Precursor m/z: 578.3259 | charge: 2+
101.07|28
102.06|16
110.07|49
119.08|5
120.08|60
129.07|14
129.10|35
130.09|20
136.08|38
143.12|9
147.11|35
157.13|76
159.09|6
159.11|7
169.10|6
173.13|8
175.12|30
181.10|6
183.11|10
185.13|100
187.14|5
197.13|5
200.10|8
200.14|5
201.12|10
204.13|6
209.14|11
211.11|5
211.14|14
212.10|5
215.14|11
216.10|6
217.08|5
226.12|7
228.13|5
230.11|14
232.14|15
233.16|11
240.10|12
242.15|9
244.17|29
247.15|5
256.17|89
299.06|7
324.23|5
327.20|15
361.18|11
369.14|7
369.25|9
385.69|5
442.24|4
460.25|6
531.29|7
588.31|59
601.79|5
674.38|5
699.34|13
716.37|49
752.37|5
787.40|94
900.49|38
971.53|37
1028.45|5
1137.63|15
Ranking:
1) ALALAQGAVEGR, 0.99
Modifications: none | Mass error: -3.0 ppm | Matched intensity: 57% | Bond coverage: 10 of 11 | From protein: WD repeat-containing protein 7 isoform X1 (wdr7, A0AC58IBW0) | Location: 848-859 | Residues whose order the peaks leave open: A1-L2
Assignments:
101.07	imm(Q)
102.06	imm(E)
129.07	internal GA
157.13	a2
175.12	y1
185.13	b2
200.10	internal AQ
228.13	internal GAV
232.14	y2
256.17	b3
361.18	y3
369.25	b4
385.69	y8-NH3++
442.24	y4-H2O
460.25	y4
531.29	y5
588.31	y6
699.34	y7-NH3
716.37	y7
787.40	y8
900.49	y9
971.53	y10

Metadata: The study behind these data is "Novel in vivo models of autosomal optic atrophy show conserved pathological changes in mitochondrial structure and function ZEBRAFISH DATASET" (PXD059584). Source species: Danio rerio. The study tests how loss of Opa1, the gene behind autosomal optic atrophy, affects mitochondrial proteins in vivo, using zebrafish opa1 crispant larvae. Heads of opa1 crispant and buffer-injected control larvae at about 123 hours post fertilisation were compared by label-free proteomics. The sample: material: larval heads. The proteins were cleaved with trypsin. The experiment used Q Exactive as its mass spectrometer. The software merged each recognised isotope cluster into one peak at charge 1.